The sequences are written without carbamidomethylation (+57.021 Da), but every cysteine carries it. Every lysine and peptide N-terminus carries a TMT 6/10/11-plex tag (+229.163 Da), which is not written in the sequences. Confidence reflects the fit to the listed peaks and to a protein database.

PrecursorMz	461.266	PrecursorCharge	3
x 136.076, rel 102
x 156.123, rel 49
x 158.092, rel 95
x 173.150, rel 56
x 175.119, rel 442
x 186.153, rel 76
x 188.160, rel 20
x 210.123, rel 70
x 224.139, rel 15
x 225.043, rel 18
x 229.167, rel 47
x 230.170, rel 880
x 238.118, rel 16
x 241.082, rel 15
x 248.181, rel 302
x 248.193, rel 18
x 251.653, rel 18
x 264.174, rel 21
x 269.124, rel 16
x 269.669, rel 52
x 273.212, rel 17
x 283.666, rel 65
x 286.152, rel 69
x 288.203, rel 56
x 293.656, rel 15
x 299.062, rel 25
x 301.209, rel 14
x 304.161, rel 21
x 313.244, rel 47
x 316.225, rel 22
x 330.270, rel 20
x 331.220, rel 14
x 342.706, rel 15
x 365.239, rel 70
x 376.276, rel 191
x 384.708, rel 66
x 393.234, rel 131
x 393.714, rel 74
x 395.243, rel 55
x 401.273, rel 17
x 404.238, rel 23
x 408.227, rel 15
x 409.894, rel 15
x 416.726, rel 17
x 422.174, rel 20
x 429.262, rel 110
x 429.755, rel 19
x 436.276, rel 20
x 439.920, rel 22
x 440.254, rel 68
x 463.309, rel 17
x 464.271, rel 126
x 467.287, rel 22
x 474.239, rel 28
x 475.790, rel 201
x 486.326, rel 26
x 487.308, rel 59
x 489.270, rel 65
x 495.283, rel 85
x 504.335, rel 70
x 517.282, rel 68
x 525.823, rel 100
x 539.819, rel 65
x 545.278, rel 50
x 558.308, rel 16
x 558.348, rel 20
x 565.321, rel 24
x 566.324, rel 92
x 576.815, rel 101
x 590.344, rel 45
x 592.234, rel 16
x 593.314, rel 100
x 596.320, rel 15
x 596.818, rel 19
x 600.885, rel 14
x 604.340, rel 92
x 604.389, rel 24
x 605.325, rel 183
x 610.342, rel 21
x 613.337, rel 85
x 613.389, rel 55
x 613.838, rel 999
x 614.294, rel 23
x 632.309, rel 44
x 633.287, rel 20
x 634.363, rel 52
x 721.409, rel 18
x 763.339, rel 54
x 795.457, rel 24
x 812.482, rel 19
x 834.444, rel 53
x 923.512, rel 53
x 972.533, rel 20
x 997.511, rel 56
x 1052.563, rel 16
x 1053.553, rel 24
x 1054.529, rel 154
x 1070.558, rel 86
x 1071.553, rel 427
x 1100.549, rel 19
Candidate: YAEKQER
Assignment confidence: high, 95%
Could also be: none found
Mods: only the fixed ones
Elemental formula: C55[13C]8H102N14[15N]2O18
Calculated mass: 1380.7767 Da
Matched intensity: 34%
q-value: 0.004
Protein's organism: Homo sapiens
Order taken from the database: none
Labelled peaks:
m/z 136.076: imm. Y
m/z 158.092: y1-NH3
m/z 175.119: y1
m/z 230.170: tag ion
m/z 286.152: y2-H2O
m/z 304.161: y2
m/z 365.239: a1
m/z 393.234: b1
m/z 395.243: y4²⁺
m/z 436.276: a2
m/z 464.271: b2
m/z 475.790: b4²⁺
m/z 495.283: y6²⁺
m/z 539.819: b5²⁺
m/z 558.348: int. AEK
m/z 565.321: a3
m/z 593.314: b3
m/z 604.340: b6²⁺
m/z 972.533: y6-NH3

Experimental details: organism=Homo sapiens. Experimental condition: material: lung tissue; clinical group: never-smoker lung adenocarcinoma without EGFR or ALK alteration; extract: tryptic peptides, high-pH reversed-phase fraction, global proteome; fraction: 15. The proteins were cleaved with trypsin. Which instrument and fragmentation? Q Exactive and HCD.